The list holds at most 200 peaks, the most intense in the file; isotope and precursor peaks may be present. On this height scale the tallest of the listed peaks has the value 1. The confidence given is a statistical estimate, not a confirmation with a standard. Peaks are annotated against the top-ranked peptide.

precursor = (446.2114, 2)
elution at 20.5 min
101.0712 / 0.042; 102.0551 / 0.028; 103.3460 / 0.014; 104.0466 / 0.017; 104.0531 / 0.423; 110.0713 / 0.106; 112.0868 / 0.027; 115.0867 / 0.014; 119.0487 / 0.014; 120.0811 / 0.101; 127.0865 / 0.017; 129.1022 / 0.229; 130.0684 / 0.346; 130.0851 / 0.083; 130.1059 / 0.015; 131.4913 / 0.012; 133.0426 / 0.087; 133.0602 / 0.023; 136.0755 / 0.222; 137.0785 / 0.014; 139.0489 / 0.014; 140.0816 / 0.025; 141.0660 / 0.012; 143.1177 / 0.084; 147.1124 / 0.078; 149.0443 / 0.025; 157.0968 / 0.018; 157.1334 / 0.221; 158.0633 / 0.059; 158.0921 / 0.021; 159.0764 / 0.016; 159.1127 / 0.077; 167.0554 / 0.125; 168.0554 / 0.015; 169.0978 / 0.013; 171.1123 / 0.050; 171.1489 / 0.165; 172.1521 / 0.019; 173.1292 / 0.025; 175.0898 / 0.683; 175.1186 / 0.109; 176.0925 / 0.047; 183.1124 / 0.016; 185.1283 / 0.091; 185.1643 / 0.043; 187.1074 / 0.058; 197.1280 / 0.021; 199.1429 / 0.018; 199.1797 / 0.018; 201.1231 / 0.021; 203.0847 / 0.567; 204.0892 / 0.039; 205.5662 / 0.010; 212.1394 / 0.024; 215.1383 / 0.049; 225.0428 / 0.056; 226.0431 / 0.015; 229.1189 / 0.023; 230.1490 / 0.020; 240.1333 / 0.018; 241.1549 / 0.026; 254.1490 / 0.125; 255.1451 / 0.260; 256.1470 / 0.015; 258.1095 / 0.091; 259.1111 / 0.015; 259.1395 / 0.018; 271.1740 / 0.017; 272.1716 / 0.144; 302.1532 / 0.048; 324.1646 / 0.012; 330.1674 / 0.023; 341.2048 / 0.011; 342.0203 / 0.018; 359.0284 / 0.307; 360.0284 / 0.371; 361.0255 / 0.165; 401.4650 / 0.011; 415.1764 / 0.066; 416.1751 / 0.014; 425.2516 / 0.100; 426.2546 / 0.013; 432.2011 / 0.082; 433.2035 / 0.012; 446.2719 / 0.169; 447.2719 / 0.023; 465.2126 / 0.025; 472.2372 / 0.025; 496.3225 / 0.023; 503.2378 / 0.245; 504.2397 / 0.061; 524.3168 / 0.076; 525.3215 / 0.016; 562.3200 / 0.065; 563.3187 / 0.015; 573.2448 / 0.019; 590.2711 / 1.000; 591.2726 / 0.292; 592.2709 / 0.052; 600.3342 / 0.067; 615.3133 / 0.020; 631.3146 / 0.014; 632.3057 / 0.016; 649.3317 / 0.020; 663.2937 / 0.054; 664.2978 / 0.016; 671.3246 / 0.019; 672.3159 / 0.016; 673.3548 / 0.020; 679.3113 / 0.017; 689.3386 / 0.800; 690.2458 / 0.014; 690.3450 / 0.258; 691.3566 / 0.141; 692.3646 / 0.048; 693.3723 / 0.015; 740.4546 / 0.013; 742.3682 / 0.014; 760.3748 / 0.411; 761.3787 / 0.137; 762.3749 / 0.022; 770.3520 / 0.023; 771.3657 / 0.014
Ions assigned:
mz,ion
104.0531,M immonium
112.0868,R-NH3 immonium
133.0426,C(cam) immonium
141.0660,internal SA-H2O
143.1177,internal AV-CO
158.0921,y1-NH3
159.0764,internal SA
159.1127,internal VS-CO
169.0978,internal VS-H2O
171.1123,internal AV
175.0898,a2
175.1186,y1
176.0925,a2 iso1
187.1074,internal VS
203.0847,b2
204.0892,b2 iso1
255.1451,y2-NH3
256.1470,y2-NH3 iso1
272.1716,y2
302.1532,b3
415.1764,y3-NH3
432.2011,y3
433.2035,y3 iso1
503.2378,y4
504.2397,y4 iso1
573.2448,y5-NH3
590.2711,y5
591.2726,y5 iso1
592.2709,y5 iso2
671.3246,y6-H2O
672.3159,y6-NH3
689.3386,y6
690.3450,y6 iso1
742.3682,y7-H2O
760.3748,y7
761.3787,y7 iso1
762.3749,y7 iso2
ID: MAVSAC[Carbamidomethyl]PR
Confidence in the match: very high
Elemental formula: C35H62N12O11S2
Monoisotopic mass: 890.4102 Da
Error: -2.2 ppm
Matched intensity: 57%
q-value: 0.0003
Measured neutral mass: 890.408 Da

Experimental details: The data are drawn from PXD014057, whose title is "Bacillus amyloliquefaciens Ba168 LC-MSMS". Sample: Bacillus amyloliquefaciens. Conditions of this sample: strain: Ba168 (CGMCC 6462); material: culture supernatant proteins; medium: inorganic nitrogen medium (glucose, ammonium sulfate); time: 72 h; extract: ammonium sulfate precipitate, tryptic digest. Enzymatic digestion was performed using trypsin. Source instrument: Q Exactive.